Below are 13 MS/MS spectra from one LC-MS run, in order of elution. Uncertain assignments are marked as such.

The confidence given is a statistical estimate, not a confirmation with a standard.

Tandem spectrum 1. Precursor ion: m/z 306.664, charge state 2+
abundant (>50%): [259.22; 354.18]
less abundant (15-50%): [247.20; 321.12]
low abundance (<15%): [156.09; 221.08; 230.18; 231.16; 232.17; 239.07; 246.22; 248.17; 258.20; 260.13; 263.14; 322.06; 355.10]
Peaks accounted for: none
Leading candidate: no confident match

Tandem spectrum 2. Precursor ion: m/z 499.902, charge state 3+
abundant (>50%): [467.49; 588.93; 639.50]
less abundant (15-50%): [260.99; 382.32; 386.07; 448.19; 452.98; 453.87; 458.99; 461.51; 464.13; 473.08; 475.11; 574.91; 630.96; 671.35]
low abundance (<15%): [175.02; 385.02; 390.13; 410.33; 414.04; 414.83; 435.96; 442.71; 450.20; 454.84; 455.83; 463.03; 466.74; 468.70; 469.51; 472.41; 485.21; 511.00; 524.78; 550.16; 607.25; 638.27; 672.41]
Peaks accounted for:
mz,ion
175.02,y1
382.32,b4++
390.13,b1
450.20,y3
475.11,y8++ or b6++
524.78,b7++
550.16,b2
588.93,b8++
607.25,b3
Leading candidate: [TMT6plex]-C[Carbamidomethyl]C[Carbamidomethyl]GRGEVQM[Oxidation]R
Reliability: 85%
Formula: C54[13C]4H101N20[15N]O19S3
Calculated mass: 1496.6849 Da
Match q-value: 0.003

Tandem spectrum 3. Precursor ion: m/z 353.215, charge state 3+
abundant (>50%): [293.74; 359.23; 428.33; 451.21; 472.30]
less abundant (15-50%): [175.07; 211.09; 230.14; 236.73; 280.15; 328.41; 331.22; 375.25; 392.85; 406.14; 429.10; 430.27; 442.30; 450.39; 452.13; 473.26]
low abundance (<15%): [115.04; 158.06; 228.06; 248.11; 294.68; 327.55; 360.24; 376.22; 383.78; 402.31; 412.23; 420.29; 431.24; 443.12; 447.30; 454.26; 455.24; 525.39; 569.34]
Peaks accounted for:
mz,ion
158.06,y1-NH3
175.07,y1
236.73,y4++
293.74,b3++
331.22,a1
359.23,b1
360.24,b1 isotope
375.25,y3
392.85,b5++
402.31,a2
412.23,b2-H2O
430.27,b2
431.24,b2 isotope
442.30,b6++
472.30,y4
473.26,y4 isotope
569.34,b3-NH3
Leading candidate: [TMT6plex]-EARPTVR
Reliability: 90%
Formula: C42[13C]4H81N14[15N]O13
Calculated mass: 1056.6243 Da
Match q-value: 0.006

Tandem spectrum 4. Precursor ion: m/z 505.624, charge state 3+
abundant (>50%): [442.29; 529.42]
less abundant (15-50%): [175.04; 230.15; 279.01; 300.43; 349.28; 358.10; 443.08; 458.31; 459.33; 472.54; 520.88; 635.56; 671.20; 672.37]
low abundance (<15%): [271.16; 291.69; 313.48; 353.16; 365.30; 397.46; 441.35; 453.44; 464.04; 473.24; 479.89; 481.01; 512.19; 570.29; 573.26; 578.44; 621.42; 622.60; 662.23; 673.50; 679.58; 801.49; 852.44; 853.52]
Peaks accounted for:
mz,ion
175.04,y1
300.43,b3++
458.31,y4
459.33,y4 isotope
529.42,b7++
573.26,y5
635.56,b9++
801.49,y7
Leading candidate: [TMT6plex]-RGRDEVDVIAR
Reliability: 95%
Formula: C60[13C]4H112N21[15N]O20
Calculated mass: 1513.8528 Da
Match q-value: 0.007

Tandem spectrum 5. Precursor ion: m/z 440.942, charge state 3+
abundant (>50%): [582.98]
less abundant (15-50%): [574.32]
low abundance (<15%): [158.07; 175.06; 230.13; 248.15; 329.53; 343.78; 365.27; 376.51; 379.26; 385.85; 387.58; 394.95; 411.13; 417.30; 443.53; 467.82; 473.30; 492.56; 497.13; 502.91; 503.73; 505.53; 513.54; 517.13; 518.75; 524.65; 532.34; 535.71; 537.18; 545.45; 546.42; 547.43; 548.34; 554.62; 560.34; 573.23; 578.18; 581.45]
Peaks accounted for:
mz,ion
175.06,y1
497.13,y7++
574.32,b7++
Leading candidate: [TMT6plex]-VK[TMT6plex]AQFGGR
Reliability: 80%

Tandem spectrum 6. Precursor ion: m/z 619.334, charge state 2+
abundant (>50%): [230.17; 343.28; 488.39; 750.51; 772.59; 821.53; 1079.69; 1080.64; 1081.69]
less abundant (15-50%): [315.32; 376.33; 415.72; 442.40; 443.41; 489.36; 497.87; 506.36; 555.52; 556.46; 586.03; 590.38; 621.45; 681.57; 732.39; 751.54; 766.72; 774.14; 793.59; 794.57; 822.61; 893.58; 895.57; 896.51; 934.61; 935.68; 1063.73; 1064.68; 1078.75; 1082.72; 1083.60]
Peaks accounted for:
mz,ion
315.32,a1
343.28,b1
488.39,y4
489.36,y4 isotope
506.36,b2
621.45,b3
732.39,y6
750.51,b4
751.54,b4 isotope
821.53,b5
822.61,b5 isotope
895.57,y7
896.51,y7 isotope
934.61,b6
935.68,b6 isotope
1063.73,b7
1064.68,b7 isotope
Leading candidate: [TMT6plex]-LYDEALER
Reliability: 95%
Formula: C52[13C]4H89N12[15N]O18
Calculated mass: 1236.6553 Da
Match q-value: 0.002
Taxon: Pelagomonas calceolata

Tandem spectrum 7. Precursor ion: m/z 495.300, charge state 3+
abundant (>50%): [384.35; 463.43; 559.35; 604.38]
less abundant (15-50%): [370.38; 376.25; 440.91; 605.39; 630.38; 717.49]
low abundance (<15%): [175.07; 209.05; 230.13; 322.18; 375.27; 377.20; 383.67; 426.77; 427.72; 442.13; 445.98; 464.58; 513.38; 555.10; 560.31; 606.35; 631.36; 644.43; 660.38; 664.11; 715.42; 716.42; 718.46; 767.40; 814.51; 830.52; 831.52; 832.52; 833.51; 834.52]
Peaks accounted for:
mz,ion
375.27,b5-H2O++
376.25,y1
377.20,y1 isotope
384.35,b5++
440.91,b6++
463.43,y6++
555.10,b8++
559.35,b3
560.31,b3 isotope
604.38,y3
605.39,y3 isotope
630.38,b4
631.36,b4 isotope
717.49,y4
718.46,y4 isotope
767.40,b5
Leading candidate: [TMT6plex]-TLDAHLLDK[TMT6plex]
Reliability: 85%
Formula: C61[13C]8H116N14[15N]2O19
Calculated mass: 1482.8812 Da
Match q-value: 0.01
Taxon: Pelagomonas calceolata

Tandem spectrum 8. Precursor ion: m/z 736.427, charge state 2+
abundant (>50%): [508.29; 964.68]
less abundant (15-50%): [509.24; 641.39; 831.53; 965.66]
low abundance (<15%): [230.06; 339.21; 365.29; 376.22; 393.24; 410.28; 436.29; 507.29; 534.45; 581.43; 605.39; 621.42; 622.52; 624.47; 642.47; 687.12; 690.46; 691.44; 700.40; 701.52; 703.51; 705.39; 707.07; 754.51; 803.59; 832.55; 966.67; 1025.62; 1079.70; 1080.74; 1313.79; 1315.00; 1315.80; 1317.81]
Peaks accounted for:
mz,ion
365.29,a1
393.24,b1
508.29,b2
509.24,b2 isotope
605.39,b3
624.47,y6-NH3
641.39,y6
642.47,y6 isotope
690.46,a4
700.40,b4-H2O
701.52,b4-H2O isotope
754.51,y7
803.59,a5
831.53,b5
832.55,b5 isotope
964.68,y9
965.66,y9 isotope
1079.70,y10
1080.74,y10 isotope
Leading candidate: [TMT6plex]-YDPLIPIQAGR
Reliability: 75%

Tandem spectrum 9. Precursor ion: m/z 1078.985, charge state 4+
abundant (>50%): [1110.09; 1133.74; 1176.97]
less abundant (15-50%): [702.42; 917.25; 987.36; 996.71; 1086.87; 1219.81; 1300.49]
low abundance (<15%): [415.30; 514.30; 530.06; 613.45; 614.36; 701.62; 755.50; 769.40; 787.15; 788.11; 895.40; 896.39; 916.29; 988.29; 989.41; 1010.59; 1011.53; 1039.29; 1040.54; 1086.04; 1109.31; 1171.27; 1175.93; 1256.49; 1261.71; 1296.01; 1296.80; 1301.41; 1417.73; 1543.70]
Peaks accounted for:
mz,ion
415.30,b4
530.06,b5
769.40,b7-H2O
787.15,b7
788.11,b7 isotope
916.29,b8
917.25,y13++
987.36,b9
988.29,b9 isotope
1010.59,y25+++
1086.04,y27+++
1176.97,y7
1256.49,a12 or y32-NH3+++
1296.01,y21++
1300.49,y33+++
Leading candidate: [Acetyl]-ADDADQEEAAPEPVIEGLTEDAGDGEEDPELEDMK[TMT6plex]RR
Reliability: 80%

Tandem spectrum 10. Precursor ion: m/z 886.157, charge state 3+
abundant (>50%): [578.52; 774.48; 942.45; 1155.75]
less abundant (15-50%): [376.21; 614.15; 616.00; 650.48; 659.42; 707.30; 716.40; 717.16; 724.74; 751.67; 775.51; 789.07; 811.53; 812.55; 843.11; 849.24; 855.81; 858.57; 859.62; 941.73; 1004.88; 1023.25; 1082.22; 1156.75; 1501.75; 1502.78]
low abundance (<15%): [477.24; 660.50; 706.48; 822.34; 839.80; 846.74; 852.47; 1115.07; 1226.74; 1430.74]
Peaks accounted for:
mz,ion
376.21,y1
477.24,y2
578.52,y9++
614.15,y10++
616.00,b9++
650.48,b10-H2O++
659.42,b10++ or y4-H2O
751.67,b12++
774.48,y5
775.51,y5 isotope
858.57,b6
942.45,b16++
1155.75,y9
1156.75,y9 isotope
1226.74,y10
1430.74,b11
1501.75,b12
1502.78,b12 isotope
Leading candidate: [TMT6plex]-MIEALAEENSLAPGNIPTVTK[TMT6plex]
Reliability: 90%
Formula: C111[13C]8H200N26[15N]2O37S
Calculated mass: 2655.4559 Da
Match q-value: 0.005

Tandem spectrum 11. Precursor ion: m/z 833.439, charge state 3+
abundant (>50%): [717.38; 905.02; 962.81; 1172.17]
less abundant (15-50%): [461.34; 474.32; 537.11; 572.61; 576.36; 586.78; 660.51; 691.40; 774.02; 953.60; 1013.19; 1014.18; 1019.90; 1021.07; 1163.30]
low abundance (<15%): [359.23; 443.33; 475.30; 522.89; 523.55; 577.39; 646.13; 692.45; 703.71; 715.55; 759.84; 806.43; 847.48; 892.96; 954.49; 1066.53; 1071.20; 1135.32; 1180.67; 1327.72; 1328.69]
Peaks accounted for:
mz,ion
359.23,b1
443.33,y4-H2O
461.34,y4
474.32,b2
475.30,b2 isotope
537.11,b5++
576.36,y5
577.39,y5 isotope
586.78,b6++
691.40,y6
692.45,y6 isotope
715.55,b4
717.38,b8++
806.43,y7
847.48,b10++
892.96,y13++
1013.19,y15++
1019.90,b13++
1066.53,y9
1180.67,y10
1327.72,y11
1328.69,y11 isotope
Leading candidate: [TMT6plex]-EDIQK[TMT6plex]VFNLFDDDQTGR
Reliability: 95%
Formula: C104[13C]8H174N26[15N]2O36
Calculated mass: 2497.2855 Da
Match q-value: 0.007
Taxon: Pelagomonas calceolata

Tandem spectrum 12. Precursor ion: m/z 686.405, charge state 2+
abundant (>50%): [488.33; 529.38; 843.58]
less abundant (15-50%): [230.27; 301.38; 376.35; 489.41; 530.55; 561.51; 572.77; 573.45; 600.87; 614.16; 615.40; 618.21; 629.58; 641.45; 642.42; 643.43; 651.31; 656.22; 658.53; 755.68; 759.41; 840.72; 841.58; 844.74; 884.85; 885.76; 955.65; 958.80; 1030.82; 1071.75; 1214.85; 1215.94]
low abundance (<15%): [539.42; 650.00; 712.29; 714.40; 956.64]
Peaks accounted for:
mz,ion
301.38,b1
488.33,y4
489.41,y4 isotope
529.38,b3
530.55,b3 isotope
642.42,b4
755.68,b5
843.58,y7
844.74,y7 isotope
955.65,b7
956.64,b7 isotope
1071.75,y9
Leading candidate: [TMT6plex]-ALDLLEALER
Reliability: 95%
Formula: C58[13C]4H107N14[15N]O19
Calculated mass: 1370.7972 Da
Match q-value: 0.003
Taxon: Pelagomonas calceolata

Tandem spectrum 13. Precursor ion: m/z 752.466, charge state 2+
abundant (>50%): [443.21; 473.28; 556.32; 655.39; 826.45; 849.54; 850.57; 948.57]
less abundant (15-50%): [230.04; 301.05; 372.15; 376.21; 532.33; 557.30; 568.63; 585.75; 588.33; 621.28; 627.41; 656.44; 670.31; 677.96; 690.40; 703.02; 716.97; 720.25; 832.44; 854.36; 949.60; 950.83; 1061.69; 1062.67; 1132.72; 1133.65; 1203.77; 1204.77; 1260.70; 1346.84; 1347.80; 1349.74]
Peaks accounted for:
mz,ion
301.05,b1
372.15,b2
443.21,b3
556.32,b4
557.30,b4 isotope
621.28,y5-H2O
627.41,a5
655.39,b5
656.44,b5 isotope
832.44,y7-NH3
849.54,y7
850.57,y7 isotope
948.57,y8
949.60,y8 isotope
1061.69,y9
1062.67,y9 isotope
1132.72,y10
1203.77,y11
1204.77,y11 isotope
Leading candidate: [TMT6plex]-AAALVPLGLFFR
Reliability: 90%
Formula: C71[13C]4H119N16[15N]O15
Calculated mass: 1502.9176 Da
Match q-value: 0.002
Taxon: Pelagomonas calceolata

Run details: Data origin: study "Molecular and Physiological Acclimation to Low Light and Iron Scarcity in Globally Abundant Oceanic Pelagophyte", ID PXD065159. Sampled organism(s): Pelagomonas calceolata. The protease used was trypsin. Instrument: LTQ Orbitrap Velos; fragmentation: CID. The fragment scans are low resolution (about ±0.5 m/z).